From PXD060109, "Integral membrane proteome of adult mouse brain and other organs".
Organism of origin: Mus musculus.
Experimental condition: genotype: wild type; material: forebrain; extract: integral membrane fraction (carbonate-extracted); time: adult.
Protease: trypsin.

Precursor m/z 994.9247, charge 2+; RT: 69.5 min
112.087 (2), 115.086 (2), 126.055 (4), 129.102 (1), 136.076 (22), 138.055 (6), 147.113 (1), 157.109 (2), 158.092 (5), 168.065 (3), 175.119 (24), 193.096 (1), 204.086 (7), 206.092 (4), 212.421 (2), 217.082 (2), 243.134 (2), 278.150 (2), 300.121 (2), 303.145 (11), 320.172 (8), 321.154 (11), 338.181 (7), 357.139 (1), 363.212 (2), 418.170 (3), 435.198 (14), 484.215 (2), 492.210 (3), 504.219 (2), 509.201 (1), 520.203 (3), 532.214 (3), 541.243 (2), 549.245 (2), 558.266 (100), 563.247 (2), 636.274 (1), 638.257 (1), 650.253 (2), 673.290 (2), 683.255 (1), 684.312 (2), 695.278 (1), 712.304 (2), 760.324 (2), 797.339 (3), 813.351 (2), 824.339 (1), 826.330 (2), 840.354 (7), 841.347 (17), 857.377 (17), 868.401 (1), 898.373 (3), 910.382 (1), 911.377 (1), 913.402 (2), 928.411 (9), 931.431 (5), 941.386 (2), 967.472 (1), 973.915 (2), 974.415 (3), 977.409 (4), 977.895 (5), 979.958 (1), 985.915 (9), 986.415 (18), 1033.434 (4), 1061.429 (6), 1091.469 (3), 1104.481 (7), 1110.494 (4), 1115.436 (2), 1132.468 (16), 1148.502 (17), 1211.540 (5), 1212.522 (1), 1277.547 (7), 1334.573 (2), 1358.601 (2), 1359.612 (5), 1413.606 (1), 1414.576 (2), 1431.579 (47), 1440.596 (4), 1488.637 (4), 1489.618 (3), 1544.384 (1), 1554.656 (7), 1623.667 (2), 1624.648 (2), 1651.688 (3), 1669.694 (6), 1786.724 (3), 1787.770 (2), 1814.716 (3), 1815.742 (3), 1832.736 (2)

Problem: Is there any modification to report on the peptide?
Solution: No.

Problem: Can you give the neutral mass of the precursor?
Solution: It comes to 1987.835 Da, via (m/z − 1.00728) × 2.

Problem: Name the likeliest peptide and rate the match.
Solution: YRDNYEGYAPSDGYYR
Probability correct: 99%

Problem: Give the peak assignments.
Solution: 112.087 (Imm-R-NH3); 136.076 (Imm-Y); 157.109 (y1-H2O); 158.092 (y1-NH3); 175.119 (y1); 300.121 (int(PSD)); 303.145 (b2-NH3); 320.172 (b2); 321.154 (y2-NH3); 338.181 (y2); 357.139 (int(PSDG)); 418.170 (b3-NH3); 435.198 (b3); 484.215 (y3-NH3); 520.203 (int(PSDGY)); 532.214 (b4-NH3); 541.243 (y4-NH3); 549.245 (b4); 558.266 (y4); 673.290 (y5); 684.312 (a5); 695.278 (b5-NH3); 712.304 (b5); 760.324 (y6); 813.351 (a6); 826.330 (b14++); 840.354 (y7-NH3); 841.347 (b6); 857.377 (y7); 898.373 (b7); 911.377 (y8-NH3); 913.402 (y15++); 928.411 (y8); 985.915 (prec-H2O++); 986.415 (prec-NH3++); 1033.434 (a8); 1061.429 (b8); 1091.469 (y9); 1115.436 (b9-NH3); 1132.468 (b9); 1148.502 (y10); 1277.547 (y11); 1414.576 (b12-NH3); 1431.579 (b12); 1440.596 (y12); 1554.656 (y13); 1623.667 (a14); 1651.688 (b14); 1669.694 (y14); 1786.724 (a15); 1814.716 (b15)

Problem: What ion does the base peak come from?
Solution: Peak at m/z 558.266, assigned y4: the last 4 residues (GYYR), charge 1+.

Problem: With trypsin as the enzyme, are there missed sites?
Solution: Count: 1. Location: after R2.

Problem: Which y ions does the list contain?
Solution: y1, y2, y4, y5, y6, y7, y8, y9, y10, y11, y12, y13, y14 and y15.

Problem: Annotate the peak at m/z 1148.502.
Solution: Assignment for m/z 1148.502: y10, i.e. the last 10 residues (GYAPSDGYYR), charge 1+.